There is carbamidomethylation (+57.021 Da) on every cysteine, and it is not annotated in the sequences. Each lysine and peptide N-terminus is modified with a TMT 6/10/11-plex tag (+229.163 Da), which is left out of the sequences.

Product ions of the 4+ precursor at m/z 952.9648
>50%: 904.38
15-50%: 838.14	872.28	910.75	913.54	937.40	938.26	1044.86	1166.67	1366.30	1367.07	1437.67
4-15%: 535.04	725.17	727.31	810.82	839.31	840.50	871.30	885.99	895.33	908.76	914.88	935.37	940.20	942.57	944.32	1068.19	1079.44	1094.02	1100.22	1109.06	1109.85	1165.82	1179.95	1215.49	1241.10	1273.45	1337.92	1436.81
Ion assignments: 535.04 [y9++], 1044.86 [y17++], 1109.06 [y18++], 1165.82 [y19++], 1215.49 [y20++], 1436.81 [y25++], 725.17 [b4], 937.40 [b6], 1079.44 [b8], 938.26 [b6 iso1]
Candidates, best first: {"S[+79.9663]LTNLVAAGEDVLEDQEIIM[+15.9949]HHPPQVDELDR": "tentative, 55%", "SLT[+79.9663]NLVAAGEDVLEDQEIIM[+15.9949]HHPPQVDELDR": "doubtful, 35%"}
The peaks do not settle the modification site.
Protein: BTB/POZ domain-containing protein KCTD20 (Kctd20, Q8CDD8)
Protein positions: 374-404
Organism: Mus musculus

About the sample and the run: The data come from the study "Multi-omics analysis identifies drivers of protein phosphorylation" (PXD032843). Organism of origin: Mus musculus. Digestion was done with trypsin. Fragmentation type: CID. Fragment m/z values are accurate only to about 0.5.